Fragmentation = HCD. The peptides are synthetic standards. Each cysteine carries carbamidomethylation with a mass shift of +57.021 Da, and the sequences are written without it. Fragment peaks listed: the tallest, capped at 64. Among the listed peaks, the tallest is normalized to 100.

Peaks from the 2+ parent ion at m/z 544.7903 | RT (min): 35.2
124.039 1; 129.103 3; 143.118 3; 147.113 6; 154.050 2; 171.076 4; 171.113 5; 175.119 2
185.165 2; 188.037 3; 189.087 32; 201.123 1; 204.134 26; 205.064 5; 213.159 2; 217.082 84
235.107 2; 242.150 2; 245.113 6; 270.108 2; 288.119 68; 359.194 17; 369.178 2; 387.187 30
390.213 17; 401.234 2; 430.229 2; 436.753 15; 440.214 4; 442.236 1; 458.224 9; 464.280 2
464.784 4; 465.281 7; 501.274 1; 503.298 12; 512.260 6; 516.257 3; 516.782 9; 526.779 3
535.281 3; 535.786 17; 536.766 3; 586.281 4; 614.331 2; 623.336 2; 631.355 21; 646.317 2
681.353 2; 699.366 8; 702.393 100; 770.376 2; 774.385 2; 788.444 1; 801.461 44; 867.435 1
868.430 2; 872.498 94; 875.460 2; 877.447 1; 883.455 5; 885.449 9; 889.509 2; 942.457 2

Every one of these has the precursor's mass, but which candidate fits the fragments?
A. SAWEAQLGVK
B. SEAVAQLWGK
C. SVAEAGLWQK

Option B. A count of matched b and y ions gives 3 for A, 18 for B and 7 for C.

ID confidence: firm, 99%
Fragment assignments: y1-H2O 129.103, int. AV-CO 143.118, y1 147.113, int. AV 171.113, a2 189.087, y2 204.134, b2 217.082, int. QL 242.150, b3-H2O 270.108, b3 288.119, a4 359.194, b4-H2O 369.178, b4 387.187, y3 390.213, y7 2+ 401.234, a5 430.229, y8 2+ 436.753, b5-H2O 440.214, b5 458.224, y9 2+ 501.274, y4 503.298, prec-H2O 2+ 535.786, b6 586.281, y5-NH3 614.331, y5 631.355, b7-H2O 681.353, b7 699.366, y6 702.393, y7 801.461, b8-H2O 867.435, y8 872.498, b8 885.449